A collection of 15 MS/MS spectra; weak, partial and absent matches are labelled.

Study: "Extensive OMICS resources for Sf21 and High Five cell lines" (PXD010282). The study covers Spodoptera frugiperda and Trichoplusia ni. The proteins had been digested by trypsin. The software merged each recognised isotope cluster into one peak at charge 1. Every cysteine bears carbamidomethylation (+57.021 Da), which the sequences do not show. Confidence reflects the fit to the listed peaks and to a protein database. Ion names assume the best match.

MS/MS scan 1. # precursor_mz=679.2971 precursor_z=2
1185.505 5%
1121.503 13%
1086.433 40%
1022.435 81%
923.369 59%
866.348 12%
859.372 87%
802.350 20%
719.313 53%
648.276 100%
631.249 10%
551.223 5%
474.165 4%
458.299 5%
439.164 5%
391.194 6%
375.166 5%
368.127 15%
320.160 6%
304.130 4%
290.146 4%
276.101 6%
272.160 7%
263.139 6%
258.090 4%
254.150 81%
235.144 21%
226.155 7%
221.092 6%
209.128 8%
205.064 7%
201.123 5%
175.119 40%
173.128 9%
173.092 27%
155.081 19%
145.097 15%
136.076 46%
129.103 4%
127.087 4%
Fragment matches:
175.12 → y1 +R
290.15 → y2 +D
391.19 → y3 +T
551.22 → y4 +C
648.28 → y5 +P
719.31 → y6 +A
866.35 → y7 +M(ox)
923.37 → y8 +G
1086.43 → y9 +Y
1185.51 → y10 +V
173.09 → b2 +AT
272.16 → b3 +V
631.25 → y5-NH3
802.35 → y7-CH4SO
859.37 → y8-CH4SO
1022.44 → y9-CH4SO
1121.50 → y10-CH4SO
155.08 → b2-H2O
254.15 → b3-H2O
145.10 → a2
173.13 → int TV-CO
201.12 → int TV
205.06 → int GM(ox)
221.09 → int YG
235.14 → int VY-CO
258.09 → int PC
263.14 → int VY
276.10 → int GM(ox)A
320.16 → int VYG
368.13 → int YGM(ox)
439.16 → int YGM(ox)A
474.17 → int PCTD
136.08 → imm. Y
Proposed sequence: ATVYGM(ox)APCTDR [firm]
Precursor error: -0.4 ppm
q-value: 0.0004
From protein: E1 ubiquitin-activating enzyme (LOC118269427, A0A2H1X2R9)
Position in protein: 761-772

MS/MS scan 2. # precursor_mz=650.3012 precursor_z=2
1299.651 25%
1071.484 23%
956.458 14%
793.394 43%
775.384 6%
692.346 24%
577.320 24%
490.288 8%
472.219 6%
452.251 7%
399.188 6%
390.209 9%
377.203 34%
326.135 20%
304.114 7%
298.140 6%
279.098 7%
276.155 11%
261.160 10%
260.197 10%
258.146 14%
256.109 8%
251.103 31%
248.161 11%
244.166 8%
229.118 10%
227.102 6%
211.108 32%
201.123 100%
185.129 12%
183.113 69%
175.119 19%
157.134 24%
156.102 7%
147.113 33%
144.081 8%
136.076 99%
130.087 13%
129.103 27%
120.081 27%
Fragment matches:
147.11 → y1 +K
276.16 → y2 +E
377.20 → y3 +T
490.29 → y4 +L
577.32 → y5 +S
692.35 → y6 +D
793.39 → y7 +T
956.46 → y8 +Y
1071.48 → y9 +D
229.12 → b2 +EV
129.10 → y1-H2O
130.09 → y1-NH3
258.15 → y2-H2O
775.38 → y7-H2O
211.11 → b2-H2O
326.14 → b3-H2O
201.12 → a2
251.10 → int DY-CO
279.10 → int DY
304.11 → int TDS
136.08 → imm. Y
Proposed sequence: EVDYTDSLTEK [firm]
Precursor error: +0.0 ppm
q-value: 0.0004

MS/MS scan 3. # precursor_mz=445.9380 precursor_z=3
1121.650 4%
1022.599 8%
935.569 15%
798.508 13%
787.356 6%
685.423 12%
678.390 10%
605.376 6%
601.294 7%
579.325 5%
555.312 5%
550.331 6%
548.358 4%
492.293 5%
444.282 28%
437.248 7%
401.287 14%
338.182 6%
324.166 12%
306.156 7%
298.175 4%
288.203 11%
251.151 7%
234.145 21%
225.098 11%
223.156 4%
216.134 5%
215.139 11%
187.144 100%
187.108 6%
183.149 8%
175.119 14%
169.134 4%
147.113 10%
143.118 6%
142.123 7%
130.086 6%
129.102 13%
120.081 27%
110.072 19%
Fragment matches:
147.11 → y1 +K
234.15 → y2 +S
444.28 → y4 +PI
685.42 → y6 +LQ
798.51 → y7 +L
935.57 → y8 +H
1022.60 → y9 +S
215.14 → b2 +TI
129.10 → y1-H2O
130.09 → y1-NH3
216.13 → y2-H2O
555.31 → y5-NH3
187.14 → a2
187.11 → int VS
223.16 → int HL-CO
225.10 → int SH
251.15 → int HL
298.18 → int PIS
306.16 → int VSH-H2O
324.17 → int VSH
338.18 → int SHL
437.25 → int IVSH
492.29 → int HLLQ
110.07 → imm. H
Proposed sequence: TIVSHLLQPISK [firm]
Precursor error: -0.0 ppm
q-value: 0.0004

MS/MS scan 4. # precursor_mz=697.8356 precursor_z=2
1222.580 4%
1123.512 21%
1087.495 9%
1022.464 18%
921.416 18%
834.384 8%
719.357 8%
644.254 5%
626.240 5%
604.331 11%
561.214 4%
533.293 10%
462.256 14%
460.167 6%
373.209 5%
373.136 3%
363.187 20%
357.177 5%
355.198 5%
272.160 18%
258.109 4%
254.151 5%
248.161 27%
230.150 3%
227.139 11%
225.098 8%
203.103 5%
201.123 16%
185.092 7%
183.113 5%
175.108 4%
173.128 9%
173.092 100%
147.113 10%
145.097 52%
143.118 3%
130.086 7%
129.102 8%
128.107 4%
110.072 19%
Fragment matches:
147.11 → y1 +K
248.16 → y2 +T
363.19 → y3 +D
462.26 → y4 +V
533.29 → y5 +A
604.33 → y6 +A
719.36 → y7 +D
834.38 → y8 +D
921.42 → y9 +S
1022.46 → y10 +T
1123.51 → y11 +T
1222.58 → y12 +V
173.09 → b2 +TA
272.16 → b3 +V
373.21 → b4 +T
129.10 → y1-H2O
130.09 → y1-NH3
230.15 → y2-H2O
254.15 → b3-H2O
355.20 → b4-H2O
145.10 → a2
173.13 → int VT-CO
175.11 → int TT-CO
183.11 → int VT-H2O
185.09 → int TT-H2O
201.12 → int VT
203.10 → int TT
258.11 → int DAA
357.18 → int DAAV
373.14 → int DDAA
Proposed sequence: TAVTTSDDAAVDTK [firm]
Precursor error: -0.4 ppm
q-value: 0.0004

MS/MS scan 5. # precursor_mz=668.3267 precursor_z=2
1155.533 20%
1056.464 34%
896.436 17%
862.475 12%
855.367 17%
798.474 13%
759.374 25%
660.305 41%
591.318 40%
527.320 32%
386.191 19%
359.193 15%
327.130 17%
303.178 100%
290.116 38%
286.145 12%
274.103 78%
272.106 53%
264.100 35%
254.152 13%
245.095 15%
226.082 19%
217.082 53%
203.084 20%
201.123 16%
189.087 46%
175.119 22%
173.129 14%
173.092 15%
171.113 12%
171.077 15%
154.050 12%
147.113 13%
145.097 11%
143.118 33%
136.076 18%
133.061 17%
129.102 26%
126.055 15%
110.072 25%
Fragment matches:
147.11 → y1 +K
591.32 → y5
862.48 → y8 +ASL
129.10 → y1-H2O
527.32 → y5-CH4SO
798.47 → y8-CH4SO
226.08 → b2-H2O
327.13 → b3-H2O
Proposed sequence: ENTEASLPM(ox)LSK [good]
Precursor error: +0.0 ppm
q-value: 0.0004

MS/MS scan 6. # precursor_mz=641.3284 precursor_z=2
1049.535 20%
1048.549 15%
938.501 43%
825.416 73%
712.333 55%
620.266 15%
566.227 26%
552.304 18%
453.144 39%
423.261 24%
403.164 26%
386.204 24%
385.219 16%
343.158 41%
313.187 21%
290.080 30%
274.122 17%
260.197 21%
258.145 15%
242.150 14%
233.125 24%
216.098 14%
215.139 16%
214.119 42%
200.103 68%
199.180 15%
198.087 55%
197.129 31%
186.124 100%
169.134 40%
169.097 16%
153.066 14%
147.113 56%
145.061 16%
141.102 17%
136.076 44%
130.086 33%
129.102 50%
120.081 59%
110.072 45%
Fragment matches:
147.11 → y1 +K
260.20 → y2 +L
423.26 → y3 +Y
552.30 → y4 +E
712.33 → y5 +C
825.42 → y6 +I
938.50 → y7 +I
145.06 → b2 +GS
216.10 → b3 +A
129.10 → y1-H2O
130.09 → y1-NH3
1048.55 → y8-H2O
1049.54 → y8-NH3
198.09 → b3-H2O
313.19 → int AQI
403.16 → int ICE
453.14 → int CEY
566.23 → int ICEY
136.08 → imm. Y
Proposed sequence: GSAQIICEYLK [tentative] or GSAQILCEYLK [tentative]
Mass alone cannot separate the I and L versions.

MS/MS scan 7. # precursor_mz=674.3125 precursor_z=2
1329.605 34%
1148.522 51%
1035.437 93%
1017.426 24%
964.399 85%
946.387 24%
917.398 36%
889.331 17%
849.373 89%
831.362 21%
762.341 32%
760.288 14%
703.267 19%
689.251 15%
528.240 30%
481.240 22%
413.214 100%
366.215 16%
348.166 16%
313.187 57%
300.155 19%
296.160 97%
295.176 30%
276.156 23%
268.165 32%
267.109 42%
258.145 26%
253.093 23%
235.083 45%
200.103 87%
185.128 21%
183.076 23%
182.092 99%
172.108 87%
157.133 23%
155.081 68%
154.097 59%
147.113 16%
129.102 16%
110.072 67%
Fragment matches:
147.11 → y1 +K
276.16 → y2 +E
413.21 → y3 +H
528.24 → y4 +D
762.34 → y6 +SF
849.37 → y7 +S
964.40 → y8 +D
1035.44 → y9 +A
1148.52 → y10 +L
200.10 → b2 +QA
313.19 → b3 +L
129.10 → y1-H2O
258.15 → y2-H2O
831.36 → y7-H2O
946.39 → y8-H2O
1017.43 → y9-H2O
182.09 → b2-H2O
183.08 → b2-NH3
295.18 → b3-H2O
296.16 → b3-NH3
366.22 → b4-H2O
481.24 → b5-H2O
917.40 → b9-H2O
172.11 → a2
157.13 → int AL-CO
185.13 → int AL
253.09 → int DH
267.11 → int HE
300.16 → int LAD
110.07 → imm. H
Proposed sequence: QALADSSFDHEK [firm]
Precursor error: +0.1 ppm
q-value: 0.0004
From protein: T-complex protein 1 subunit beta (LOC118263692, A0A9R0CWS6)
Position in protein: 159-170

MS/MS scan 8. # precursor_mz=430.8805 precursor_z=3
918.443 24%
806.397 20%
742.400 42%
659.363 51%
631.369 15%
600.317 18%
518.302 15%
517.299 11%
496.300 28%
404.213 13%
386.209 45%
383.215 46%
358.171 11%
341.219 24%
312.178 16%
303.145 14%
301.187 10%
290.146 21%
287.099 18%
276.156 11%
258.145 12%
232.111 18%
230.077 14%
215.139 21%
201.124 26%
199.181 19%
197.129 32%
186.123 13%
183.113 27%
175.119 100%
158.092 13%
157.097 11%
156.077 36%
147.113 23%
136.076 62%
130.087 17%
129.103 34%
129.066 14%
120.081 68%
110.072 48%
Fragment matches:
175.12 → y1 +R
312.18 → y2 +H
383.22 → y3 +A
496.30 → y4 +L
659.36 → y5 +Y
806.40 → y6 +M(ox)
157.10 → b2 +VG
158.09 → y1-NH3
742.40 → y6-CH4SO
129.10 → a2
230.08 → int DN
287.10 → int GDN
110.07 → imm. H
136.08 → imm. Y
Proposed sequence: VGDNVM(ox)YLAHR [firm]
Precursor error: +0.8 ppm
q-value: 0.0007

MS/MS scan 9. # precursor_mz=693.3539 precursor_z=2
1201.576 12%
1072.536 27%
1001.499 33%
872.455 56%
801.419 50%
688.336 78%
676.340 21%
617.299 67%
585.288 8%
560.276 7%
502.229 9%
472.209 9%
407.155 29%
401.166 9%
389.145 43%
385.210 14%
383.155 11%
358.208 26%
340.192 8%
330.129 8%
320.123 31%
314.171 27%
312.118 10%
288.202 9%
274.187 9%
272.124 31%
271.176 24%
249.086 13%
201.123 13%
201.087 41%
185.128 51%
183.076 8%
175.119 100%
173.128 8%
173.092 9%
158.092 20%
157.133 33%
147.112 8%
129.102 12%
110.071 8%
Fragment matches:
175.12 → y1 +R
560.28 → y5
617.30 → y6 +G
688.34 → y7 +A
801.42 → y8 +L
872.46 → y9 +A
1001.50 → y10 +E
1072.54 → y11 +A
1201.58 → y12 +E
185.13 → b2 +LA
314.17 → b3 +E
385.21 → b4 +A
585.29 → b6 +EA
158.09 → y1-NH3
472.21 → y4-NH3
157.13 → a2
173.09 → int AE-CO
183.08 → int AE-H2O
201.09 → int AE
272.12 → int AEA
312.12 → int EAE-H2O
330.13 → int EAE
401.17 → int AEAE
Proposed sequence: LAEAEALAGANAER [firm]
Precursor error: -1.0 ppm
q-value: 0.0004

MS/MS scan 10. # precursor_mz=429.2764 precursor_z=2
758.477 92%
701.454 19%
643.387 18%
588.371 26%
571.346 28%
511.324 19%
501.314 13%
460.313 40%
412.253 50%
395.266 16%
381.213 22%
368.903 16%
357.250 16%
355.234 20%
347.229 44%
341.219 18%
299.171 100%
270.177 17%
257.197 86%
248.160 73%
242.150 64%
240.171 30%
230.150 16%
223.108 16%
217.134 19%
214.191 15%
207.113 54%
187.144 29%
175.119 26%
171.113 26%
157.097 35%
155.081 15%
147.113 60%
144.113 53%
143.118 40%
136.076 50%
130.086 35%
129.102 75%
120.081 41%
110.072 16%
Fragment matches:
147.11 → y1 +K
248.16 → y2 +T
347.23 → y3 +V
460.31 → y4 +L
588.37 → y5 +Q
701.45 → y6 +L
758.48 → y7 +G
157.10 → b2 +VG
511.32 → b5 +LQL
130.09 → y1-NH3
230.15 → y2-H2O
571.35 → y5-NH3
381.21 → b4-NH3
129.10 → a2
143.12 → int GL-CO
171.11 → int GL
242.15 → int LQ
299.17 → int GLQ
341.22 → int QLV
355.23 → int LQL
412.25 → int GLQL
Proposed sequence: VGLQLVTK [firm]
Precursor error: +0.1 ppm
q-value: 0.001

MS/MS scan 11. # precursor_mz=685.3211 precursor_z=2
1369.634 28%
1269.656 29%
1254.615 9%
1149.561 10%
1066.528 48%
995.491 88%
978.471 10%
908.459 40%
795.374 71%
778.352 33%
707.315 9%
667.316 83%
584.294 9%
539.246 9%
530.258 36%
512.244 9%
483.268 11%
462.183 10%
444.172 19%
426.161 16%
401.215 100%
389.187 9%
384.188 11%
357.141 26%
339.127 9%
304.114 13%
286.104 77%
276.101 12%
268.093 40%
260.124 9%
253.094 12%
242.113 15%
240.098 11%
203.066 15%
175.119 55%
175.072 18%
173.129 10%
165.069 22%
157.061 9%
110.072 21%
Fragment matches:
175.12 → y1 +R
401.22 → y3 +PE
530.26 → y4 +E
667.32 → y5 +H
795.37 → y6 +Q
908.46 → y7 +I
995.49 → y8 +S
1066.53 → y9 +A
584.29 → y10 2+ +T
1254.62 → y11 +S
203.07 → b2 +DS
304.11 → b3 +T
462.18 → b5 +AS
384.19 → y3-NH3
512.24 → y4-H2O
778.35 → y6-NH3
389.19 → y6-H2O 2+
978.47 → y8-NH3
1149.56 → y10-H2O
286.10 → b3-H2O
357.14 → b4-H2O
444.17 → b5-H2O
175.07 → a2
1369.63 → precursor
242.11 → int STA-H2O
260.12 → int STA
110.07 → imm. H
Proposed sequence: DSTASIQHEPER [firm]
Precursor error: +0.5 ppm
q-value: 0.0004
From protein: Telomerase-binding protein EST1A isoform X1 (LOC118266736, A0A9R0D0I1)
Position in protein: 473-484

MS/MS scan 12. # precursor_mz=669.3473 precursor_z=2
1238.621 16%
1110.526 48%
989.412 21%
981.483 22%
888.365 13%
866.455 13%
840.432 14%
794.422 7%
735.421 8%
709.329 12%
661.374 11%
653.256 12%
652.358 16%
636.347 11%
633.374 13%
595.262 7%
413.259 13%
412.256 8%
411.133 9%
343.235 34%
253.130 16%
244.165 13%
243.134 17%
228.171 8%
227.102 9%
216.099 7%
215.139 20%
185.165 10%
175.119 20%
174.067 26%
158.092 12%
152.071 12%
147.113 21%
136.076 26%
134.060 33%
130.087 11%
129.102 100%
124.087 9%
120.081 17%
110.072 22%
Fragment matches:
175.12 → y1 +R
636.35 → y5
735.42 → y6 +V
866.46 → y7 +M
981.48 → y8 +D
1110.53 → y9 +E
1238.62 → y10 +K
228.17 → b2 +VK
158.09 → y1-NH3
136.08 → imm. Y
Proposed sequence: VKEDMVNYALR [firm]
Precursor error: -0.7 ppm
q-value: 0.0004

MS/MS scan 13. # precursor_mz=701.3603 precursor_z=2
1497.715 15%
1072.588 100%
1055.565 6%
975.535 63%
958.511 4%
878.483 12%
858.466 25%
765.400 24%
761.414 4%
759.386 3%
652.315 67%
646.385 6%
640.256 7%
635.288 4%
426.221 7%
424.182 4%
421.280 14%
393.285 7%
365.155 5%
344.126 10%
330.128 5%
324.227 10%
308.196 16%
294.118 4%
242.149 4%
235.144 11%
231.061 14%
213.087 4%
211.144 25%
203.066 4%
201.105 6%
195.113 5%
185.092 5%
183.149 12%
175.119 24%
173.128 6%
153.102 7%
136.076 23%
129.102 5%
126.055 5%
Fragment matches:
175.12 → y1 +R
426.22 → y3 +NH
652.32 → y5 +PE
765.40 → y6 +L
878.48 → y7 +L
975.54 → y8 +P
1072.59 → y9 +P
231.06 → b2 +DD
330.13 → b3 +V
635.29 → y5-NH3
958.51 → y8-NH3
1055.57 → y9-NH3
203.07 → a2
183.15 → int PL-CO
195.11 → int PP
211.14 → int PL
308.20 → int PPL
324.23 → int PLL
421.28 → int PPLL
Proposed sequence: DDVPPLLPENHR [firm]
Precursor error: +0.9 ppm
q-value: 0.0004
From protein: Serine/threonine-protein phosphatase 2A activator (LOC118262483, A0A9R0EF00)
Position in protein: 37-48

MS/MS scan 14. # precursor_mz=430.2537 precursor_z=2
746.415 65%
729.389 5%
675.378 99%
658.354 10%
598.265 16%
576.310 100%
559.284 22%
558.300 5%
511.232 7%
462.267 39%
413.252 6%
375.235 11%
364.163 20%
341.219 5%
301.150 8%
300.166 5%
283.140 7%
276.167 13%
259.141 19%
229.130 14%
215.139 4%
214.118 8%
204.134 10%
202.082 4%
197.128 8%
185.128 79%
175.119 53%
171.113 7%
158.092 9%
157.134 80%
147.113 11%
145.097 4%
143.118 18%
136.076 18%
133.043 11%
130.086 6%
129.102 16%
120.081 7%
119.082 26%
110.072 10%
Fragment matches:
175.12 → y1 +R
276.17 → y2 +T
375.24 → y3 +V
462.27 → y4 +S
576.31 → y5 +N
675.38 → y6 +V
746.42 → y7 +A
185.13 → b2 +LA
158.09 → y1-NH3
259.14 → y2-NH3
558.30 → y5-H2O
559.28 → y5-NH3
658.35 → y6-NH3
729.39 → y7-NH3
157.13 → a2
143.12 → int AV-CO
171.11 → int AV
202.08 → int NS
214.12 → int VN
283.14 → int VNS-H2O
301.15 → int VNS
Proposed sequence: LAVNSVTR [firm]
Precursor error: +0.6 ppm
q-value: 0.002

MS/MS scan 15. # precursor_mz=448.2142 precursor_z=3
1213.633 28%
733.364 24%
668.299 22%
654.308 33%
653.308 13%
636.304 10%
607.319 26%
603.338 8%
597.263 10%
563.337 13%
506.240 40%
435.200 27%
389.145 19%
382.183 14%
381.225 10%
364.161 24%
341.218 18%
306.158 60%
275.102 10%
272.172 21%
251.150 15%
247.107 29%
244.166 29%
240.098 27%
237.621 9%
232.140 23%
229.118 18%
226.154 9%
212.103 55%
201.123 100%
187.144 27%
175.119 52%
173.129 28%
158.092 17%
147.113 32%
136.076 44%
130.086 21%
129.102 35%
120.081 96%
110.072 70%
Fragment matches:
147.11 → y1 +K
244.17 → y2 +P
381.23 → y3 +H
607.32 → y5 +PE
129.10 → y1-H2O
130.09 → y1-NH3
226.15 → y2-H2O
275.10 → b2-NH3
389.15 → b3-H2O
364.16 → int PEH
110.07 → imm. H
136.08 → imm. Y
Proposed sequence: QYDITDPEHPK [good]
Precursor error: +0.5 ppm
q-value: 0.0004
From protein: SFRICE_013857 (SFRICE_013857, A0A2H1WN87)
Position in protein: 334-344